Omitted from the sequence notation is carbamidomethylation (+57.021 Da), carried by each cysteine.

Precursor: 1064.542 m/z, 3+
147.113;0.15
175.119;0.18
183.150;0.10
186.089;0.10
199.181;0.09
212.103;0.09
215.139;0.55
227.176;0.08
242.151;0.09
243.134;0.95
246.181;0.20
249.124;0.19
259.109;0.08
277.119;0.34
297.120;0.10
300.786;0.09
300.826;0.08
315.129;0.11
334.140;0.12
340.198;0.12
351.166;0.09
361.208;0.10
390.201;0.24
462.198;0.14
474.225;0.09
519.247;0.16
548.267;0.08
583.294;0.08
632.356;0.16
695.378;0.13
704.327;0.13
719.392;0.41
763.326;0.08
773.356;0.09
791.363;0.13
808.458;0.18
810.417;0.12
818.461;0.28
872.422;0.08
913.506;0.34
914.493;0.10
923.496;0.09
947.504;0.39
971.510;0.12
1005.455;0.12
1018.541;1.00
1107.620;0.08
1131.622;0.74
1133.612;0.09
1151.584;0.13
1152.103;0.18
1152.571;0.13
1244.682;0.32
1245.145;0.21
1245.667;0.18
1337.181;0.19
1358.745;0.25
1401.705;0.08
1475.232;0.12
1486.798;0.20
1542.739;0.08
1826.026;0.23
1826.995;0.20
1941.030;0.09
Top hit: IEFEGQSVDFVDPNKQNLIAEVSTK[Acetyl]DVK
Chance of being right: 90%
Modified residues: acetylation on K25
Theoretical neutral mass: 3190.6034 Da
Taxon: Rattus norvegicus
Observed mass: 3190.604 Da
Fragment ions: y9 = 1018.54, b2 = 243.13, y10 = 1131.62, a2 = 215.14, y6 = 719.39, y8 = 947.50, y16^2 = 913.51, int(EF) = 277.12, y7 = 818.46, y12 = 1358.75, b3 = 390.20, y16 = 1826.03, y2 = 246.18, y13 = 1486.80, int(EF-CO) = 249.12, y24^2 = 1337.18, b4 = 519.25, y5 = 632.36, y1 = 147.11, int(FEGQ) = 462.20, b7 = 791.36, b6 = 704.33, y20^2 = 1151.58, y26^2 = 1475.23, int(PNK) = 340.20, b9 = 1005.46, int(FEG) = 334.14, int(EGQ) = 315.13, int(GQ) = 186.09, y3 = 361.21, int(EGQ-H2O) = 297.12, y17 = 1941.03, b7-H2O = 773.36, int(PN) = 212.10, int(LI-CO) = 199.18, int(LI) = 227.18, y25^2 = 1401.71, int(EF-H2O) = 259.11, b8-H2O = 872.42

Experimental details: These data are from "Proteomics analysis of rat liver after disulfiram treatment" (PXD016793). The sample material stems from Rattus norvegicus. Sample details: strain: Sprague-Dawley; material: liver; treatment: disulfiram; dose: 100 mg/kg body weight; medium: standard diet; time: 12 weeks. The peptides result from digestion with trypsin. Mass spectrometer Q Exactive, fragmentation HCD.